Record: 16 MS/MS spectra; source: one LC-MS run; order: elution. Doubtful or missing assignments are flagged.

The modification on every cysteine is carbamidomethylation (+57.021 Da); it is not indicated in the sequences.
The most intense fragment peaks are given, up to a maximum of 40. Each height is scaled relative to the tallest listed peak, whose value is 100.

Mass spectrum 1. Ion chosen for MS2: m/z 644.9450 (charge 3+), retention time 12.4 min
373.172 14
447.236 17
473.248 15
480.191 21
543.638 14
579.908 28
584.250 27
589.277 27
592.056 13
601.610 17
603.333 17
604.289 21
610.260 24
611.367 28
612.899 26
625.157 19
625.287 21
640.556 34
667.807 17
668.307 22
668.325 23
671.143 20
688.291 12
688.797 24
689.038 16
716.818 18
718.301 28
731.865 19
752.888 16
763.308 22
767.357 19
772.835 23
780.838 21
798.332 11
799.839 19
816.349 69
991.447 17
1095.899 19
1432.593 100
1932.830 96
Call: DSVAQGTTNVHSS(ph)EHAGR
Assignment confidence: 25%
Runners-up: DSVAQGTTNVHS(ph)SEHAGR (confidence 25%); anything else (confidence 50%)
The fragments leave the site open.
Annotated peaks under the best match: y13 at 1432.593 | p at 1932.830 | y15++ at 816.349 | y13-H3PO4++ iso1 at 668.307 | y14++ at 780.838 | y15-H3PO4++ at 767.357 | y13-H3PO4++ at 667.807 | b4 at 373.172 | y12++ at 688.291

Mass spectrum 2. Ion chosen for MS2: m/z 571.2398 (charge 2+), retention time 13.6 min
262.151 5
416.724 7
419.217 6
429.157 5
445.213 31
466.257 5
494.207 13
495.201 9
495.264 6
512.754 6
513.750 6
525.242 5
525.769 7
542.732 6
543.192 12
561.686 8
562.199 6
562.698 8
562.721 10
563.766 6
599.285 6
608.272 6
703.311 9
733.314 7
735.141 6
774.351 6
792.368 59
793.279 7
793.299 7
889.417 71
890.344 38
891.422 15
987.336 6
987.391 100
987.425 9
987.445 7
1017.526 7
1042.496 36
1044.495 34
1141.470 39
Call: GPPPSYGGS(ph)SR
Assignment confidence: 85%
Runners-up: GPPPSYGGSS(ph)R (confidence 10%)
The fragments leave the site open.
Modifications: phosphorylation on S9
Chemical formula: C45H69N14O19P
Precursor mass error: +4.3 ppm
Matched intensity: 64%
Annotated peaks under the best match: y9 at 987.391 | y9-H3PO4 at 889.417 | y8-H3PO4 at 792.368 | p at 1141.470 | y8 at 890.344 | y5-H3PO4 at 445.213 | y9++ at 494.207 | y5 at 543.192 | p-NH3++ at 562.721 | y7 at 793.279 | y6-H3PO4 at 608.272 | b6 at 599.285 | y10++ at 542.732 | y2 at 262.151 | y3 at 429.157

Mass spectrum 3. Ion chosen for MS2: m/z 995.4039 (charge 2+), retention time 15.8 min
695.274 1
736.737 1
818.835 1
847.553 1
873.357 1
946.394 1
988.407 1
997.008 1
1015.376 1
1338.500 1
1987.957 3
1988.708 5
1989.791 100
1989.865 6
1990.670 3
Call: NKEDQY(ph)DHLDAADM(ox)TK
Assignment confidence: 55%
Runners-up: anything else (confidence 45%)
Annotated peaks: p at 1989.791 | p-H3PO4++ at 946.394 | b10 at 1338.500

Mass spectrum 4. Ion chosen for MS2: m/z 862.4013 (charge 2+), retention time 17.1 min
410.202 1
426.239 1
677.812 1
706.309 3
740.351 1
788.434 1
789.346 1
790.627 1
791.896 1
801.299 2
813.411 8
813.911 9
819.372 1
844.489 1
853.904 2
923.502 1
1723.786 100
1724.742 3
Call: AQLGGPEAAKS(ph)DETAAK
Assignment confidence: 40%
Runners-up: AQLGGPEAAKSDET(ph)AAK (confidence 15%); anything else (confidence 45%)
The fragments leave the site open.
Annotated peaks under the best match: p at 1723.786 | p-H3PO4++ iso1 at 813.911 | p-H3PO4++ at 813.411 | y14++ at 706.309 | y7 at 801.299 | b16++ at 789.346 | b16-H3PO4++ at 740.351 | b5-NH3 at 410.202 | b10 at 923.502

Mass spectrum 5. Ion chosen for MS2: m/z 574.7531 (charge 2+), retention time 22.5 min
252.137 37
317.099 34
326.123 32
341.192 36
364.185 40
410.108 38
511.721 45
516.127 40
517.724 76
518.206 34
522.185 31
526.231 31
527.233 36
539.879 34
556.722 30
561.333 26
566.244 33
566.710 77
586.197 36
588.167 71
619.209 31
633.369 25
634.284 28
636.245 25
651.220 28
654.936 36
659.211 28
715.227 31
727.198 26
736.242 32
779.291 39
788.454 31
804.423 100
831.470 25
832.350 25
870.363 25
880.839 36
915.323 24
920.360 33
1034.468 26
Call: TY(ph)ENVLSSR
Assignment confidence: 55%
Runners-up: T(ph)YENVLSSR (confidence 35%)
The fragments leave the site open.
Annotated peaks under the best match: y7 at 804.423 | b4 at 588.167 | p-NH3++ at 566.244 | y5 at 561.333

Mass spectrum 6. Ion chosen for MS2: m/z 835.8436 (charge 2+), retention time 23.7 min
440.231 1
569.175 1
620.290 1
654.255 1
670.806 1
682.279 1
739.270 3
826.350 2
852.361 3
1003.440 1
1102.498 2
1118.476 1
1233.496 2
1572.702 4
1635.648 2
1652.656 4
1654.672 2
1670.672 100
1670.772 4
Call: Y(ph)STHLHLADDCMK
Assignment confidence: 75%
Runners-up: YS(ph)THLHLADDCMK (confidence 15%)
The fragments leave the site open.
Annotated peaks under the best match: p at 1670.672 | y7 at 852.361 | y6 at 739.270 | y9 at 1102.498 | b10 at 1233.496 | b8 at 1003.440 | y11++ at 670.806 | y10++ at 620.290 | b4 at 569.175 | b9 at 1118.476

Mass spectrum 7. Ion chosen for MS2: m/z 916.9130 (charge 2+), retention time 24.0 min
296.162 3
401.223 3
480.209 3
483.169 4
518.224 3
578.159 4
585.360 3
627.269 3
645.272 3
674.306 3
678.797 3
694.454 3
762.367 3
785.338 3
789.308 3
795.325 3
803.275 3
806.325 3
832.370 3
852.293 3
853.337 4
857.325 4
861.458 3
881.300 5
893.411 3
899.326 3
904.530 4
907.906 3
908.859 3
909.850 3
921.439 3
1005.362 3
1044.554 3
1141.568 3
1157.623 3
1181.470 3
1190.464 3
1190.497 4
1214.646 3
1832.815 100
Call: GGSSSY(ph)GLQPSNSAVVSR
Assignment confidence: 25%
Runners-up: GGSSS(ph)YGLQPSNSAVVSR (confidence 15%); GGSS(ph)SYGLQPSNSAVVSR (confidence 10%); GGS(ph)SSYGLQPSNSAVVSR (confidence 5%); anything else (confidence 45%)
The fragments leave the site open.
Annotated peaks under the best match: p at 1832.815 | p-H2O++ at 907.906 | y11 at 1157.623 | b9-H2O at 899.326 | y10 at 1044.554 | y12 at 1214.646

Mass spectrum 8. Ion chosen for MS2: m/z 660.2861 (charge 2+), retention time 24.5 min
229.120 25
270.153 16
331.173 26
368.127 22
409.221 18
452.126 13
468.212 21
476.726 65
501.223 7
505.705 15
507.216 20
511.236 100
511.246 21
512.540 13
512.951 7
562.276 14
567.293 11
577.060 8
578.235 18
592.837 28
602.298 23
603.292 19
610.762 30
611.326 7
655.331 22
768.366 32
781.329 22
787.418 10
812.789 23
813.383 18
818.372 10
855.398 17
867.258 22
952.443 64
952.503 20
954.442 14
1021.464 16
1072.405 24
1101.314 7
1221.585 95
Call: SLS(ph)PSSNSAFSR
Assignment confidence: 95%
Modifications: phosphorylation on S3
Chemical formula: C51H83N16O23P
Precursor mass error: +1.7 ppm
Matched intensity: 40%
Annotated peaks: y10-H3PO4++ at 511.236 | y9++ at 476.726 | y9 at 952.443 | y7 at 768.366 | b3 at 368.127 | y9-NH3++ at 468.212 | y3 at 409.221 | b9-H3PO4 at 813.383 | y8 at 855.398 | y10-H3PO4 at 1021.464 | y5 at 567.293

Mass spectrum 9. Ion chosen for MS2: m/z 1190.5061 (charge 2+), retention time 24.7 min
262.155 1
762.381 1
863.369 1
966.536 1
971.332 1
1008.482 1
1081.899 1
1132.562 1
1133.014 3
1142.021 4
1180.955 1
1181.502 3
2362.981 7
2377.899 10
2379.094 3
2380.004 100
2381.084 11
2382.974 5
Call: no confident match

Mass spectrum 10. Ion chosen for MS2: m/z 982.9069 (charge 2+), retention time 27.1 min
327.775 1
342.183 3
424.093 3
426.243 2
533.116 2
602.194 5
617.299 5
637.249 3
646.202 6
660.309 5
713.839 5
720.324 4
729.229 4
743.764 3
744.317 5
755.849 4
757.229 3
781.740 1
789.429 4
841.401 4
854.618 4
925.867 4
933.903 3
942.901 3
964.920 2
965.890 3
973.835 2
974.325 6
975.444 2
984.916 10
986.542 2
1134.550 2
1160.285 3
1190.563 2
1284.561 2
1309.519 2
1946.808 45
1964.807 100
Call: ECY(ph)LEGDQTSLYHAAK
Assignment confidence: 90%
Modifications: phosphorylation on Y3
Chemical formula: C81H122N21O32PS
Precursor mass error: -1.6 ppm
Matched intensity: 47%
Annotated peaks: p at 1964.807 | b4 at 646.202 | y12++ at 660.309 | y7 at 789.429 | p-H3PO4++ at 933.903 | b5-H2O at 757.229 | y11 at 1190.563 | y4 at 426.243 | b3 at 533.116

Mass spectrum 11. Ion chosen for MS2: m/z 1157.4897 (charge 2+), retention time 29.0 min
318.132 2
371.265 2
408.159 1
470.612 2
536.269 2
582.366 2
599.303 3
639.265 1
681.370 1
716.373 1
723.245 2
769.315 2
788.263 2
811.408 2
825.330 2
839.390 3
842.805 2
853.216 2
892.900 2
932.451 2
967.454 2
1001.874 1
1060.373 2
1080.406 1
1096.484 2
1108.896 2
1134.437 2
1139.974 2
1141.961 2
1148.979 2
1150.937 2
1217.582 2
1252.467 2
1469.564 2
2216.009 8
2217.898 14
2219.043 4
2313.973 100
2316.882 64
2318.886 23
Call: VSITSEVESTSNS(ph)PSSSS(ph)LQK
Assignment confidence: 20%
Runners-up: VSITSEVESTSNS(ph)PSSS(ph)SLQK (confidence 20%); VSITSEVESTSNS(ph)PSS(ph)SSLQK (confidence 15%); VSITSEVESTSNS(ph)PS(ph)SSSLQK (confidence 15%); anything else (confidence 30%)
The fragments leave the site open.
Annotated peaks under the best match: p at 2313.973 | b6-H2O at 599.303 | b9 at 932.451 | y13 at 1469.564 | p-NH3++ at 1148.979 | y10-H3PO4 at 1096.484 | y9 at 1080.406 | b7 at 716.373

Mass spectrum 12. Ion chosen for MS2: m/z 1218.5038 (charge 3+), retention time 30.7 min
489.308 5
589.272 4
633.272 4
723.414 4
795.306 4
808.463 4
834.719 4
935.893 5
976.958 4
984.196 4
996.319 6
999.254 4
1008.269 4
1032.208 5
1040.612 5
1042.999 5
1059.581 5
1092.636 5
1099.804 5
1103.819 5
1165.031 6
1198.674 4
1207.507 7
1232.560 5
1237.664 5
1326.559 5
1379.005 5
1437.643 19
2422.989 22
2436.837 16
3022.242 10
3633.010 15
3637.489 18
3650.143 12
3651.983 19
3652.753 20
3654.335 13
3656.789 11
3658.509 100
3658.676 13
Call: QGSGSSQPM(ox)EVQEGYGFGSGDDPY(ph)SSAEPHVSGVK
Assignment confidence: 25%
Runners-up: QGSGSSQPM(ox)EVQEGYGFGSGDDPYSS(ph)AEPHVSGVK (confidence 20%); QGSGSSQPM(ox)EVQEGYGFGSGDDPYS(ph)SAEPHVSGVK (confidence 15%); anything else (confidence 40%)
The fragments leave the site open.
Annotated peaks under the best match: y13 at 1437.643 | y28 at 3022.242 | y5 at 489.308 | y7 at 723.414

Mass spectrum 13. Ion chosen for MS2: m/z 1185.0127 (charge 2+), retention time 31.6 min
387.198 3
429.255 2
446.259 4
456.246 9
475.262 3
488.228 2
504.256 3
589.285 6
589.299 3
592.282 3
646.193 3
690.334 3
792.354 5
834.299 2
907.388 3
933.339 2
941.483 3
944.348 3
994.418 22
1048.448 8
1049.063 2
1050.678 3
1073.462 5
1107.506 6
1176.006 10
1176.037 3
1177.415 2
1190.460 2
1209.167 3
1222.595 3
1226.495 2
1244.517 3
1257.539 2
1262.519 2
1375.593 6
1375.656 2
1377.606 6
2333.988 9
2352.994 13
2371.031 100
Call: TTATVDTY(ph)ESLLSDSNSNQSR
Assignment confidence: 85%
Runners-up: TTATVDTYES(ph)LLSDSNSNQSR (confidence 5%)
The fragments leave the site open.
Modifications: phosphorylation on Y8
Chemical formula: C92H150N27O44P
Precursor mass error: +1.7 ppm
Matched intensity: 31%
Annotated peaks under the best match: y9 at 994.418 | p-H2O++ at 1176.006 | b5-H2O at 456.246 | y18++ at 1048.448 | y10 at 1107.506 | b6 at 589.285 | b12 at 1375.593 | y7 at 792.354 | b7 at 690.334 | y8 at 907.388 | y4 at 504.256 | b11-H2O at 1244.517 | b11 at 1262.519

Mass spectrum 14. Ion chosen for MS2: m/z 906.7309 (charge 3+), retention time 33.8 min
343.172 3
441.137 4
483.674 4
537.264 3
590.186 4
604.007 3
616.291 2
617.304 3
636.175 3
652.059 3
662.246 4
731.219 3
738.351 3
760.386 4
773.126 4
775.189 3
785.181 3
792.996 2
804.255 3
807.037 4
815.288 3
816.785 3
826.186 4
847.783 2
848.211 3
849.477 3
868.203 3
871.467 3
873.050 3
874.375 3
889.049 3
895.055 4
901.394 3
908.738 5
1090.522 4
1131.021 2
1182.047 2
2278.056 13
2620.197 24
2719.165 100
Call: TTGT(ph)PPDSSLVTYELHS(ph)RPEQDK
Assignment confidence: 10%
Runners-up: TTGT(ph)PPDSSLVTY(ph)ELHSRPEQDK (confidence 10%); T(ph)TGTPPDSSLVTYELHS(ph)RPEQDK (confidence 5%); TT(ph)GTPPDSSLVTYELHS(ph)RPEQDK (confidence 5%); anything else (confidence 70%)
The fragments leave the site open.
Annotated peaks under the best match: y19 at 2278.056 | b4 at 441.137 | y19-H3PO4++ at 1090.522 | y22+++ at 873.050 | b6-H3PO4 at 537.264 | y19-NH3++ at 1131.021 | y5 at 616.291

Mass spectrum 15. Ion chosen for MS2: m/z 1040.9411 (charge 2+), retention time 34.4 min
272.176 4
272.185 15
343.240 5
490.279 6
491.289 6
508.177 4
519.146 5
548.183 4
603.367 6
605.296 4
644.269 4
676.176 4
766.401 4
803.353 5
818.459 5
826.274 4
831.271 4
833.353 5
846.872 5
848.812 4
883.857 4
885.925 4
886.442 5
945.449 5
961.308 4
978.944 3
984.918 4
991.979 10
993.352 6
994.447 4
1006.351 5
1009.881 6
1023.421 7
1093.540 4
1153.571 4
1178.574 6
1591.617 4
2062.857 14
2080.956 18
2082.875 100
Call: LDCSQGY(ph)TEENTIFAPR
Assignment confidence: 80%
Runners-up: LDCSQGYT(ph)EENTIFAPR (confidence 10%)
The fragments leave the site open.
Annotated peaks under the best match: y4 at 490.279 | y5 at 603.367 | y7 at 818.459 | y14++ at 846.872 | y13++ at 803.353 | b13 at 1591.617 | y2 at 272.176

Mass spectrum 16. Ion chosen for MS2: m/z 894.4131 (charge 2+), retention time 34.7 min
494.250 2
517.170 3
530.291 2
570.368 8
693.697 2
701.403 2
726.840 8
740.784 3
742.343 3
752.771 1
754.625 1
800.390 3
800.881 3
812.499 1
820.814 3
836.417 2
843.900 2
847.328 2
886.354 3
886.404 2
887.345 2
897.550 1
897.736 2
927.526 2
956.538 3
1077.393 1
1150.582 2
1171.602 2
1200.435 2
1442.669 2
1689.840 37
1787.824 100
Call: TSFS(ph)VGSDDELGPIRK
Assignment confidence: 45%
Runners-up: TSFSVGS(ph)DDELGPIRK (confidence 45%)
The fragments leave the site open.
Annotated peaks under the best match: p at 1787.824 | y13++ at 726.840 | y5 at 570.368 | y14++ at 800.390 | b11-H2O at 1200.435 | y15++ at 843.900 | y8 at 927.526 | y7 at 812.499

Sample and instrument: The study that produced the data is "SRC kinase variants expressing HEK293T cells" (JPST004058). Sample from Homo sapiens. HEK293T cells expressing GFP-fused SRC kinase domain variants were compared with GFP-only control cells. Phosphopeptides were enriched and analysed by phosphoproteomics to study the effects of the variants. Proteolysis was carried out with trypsin.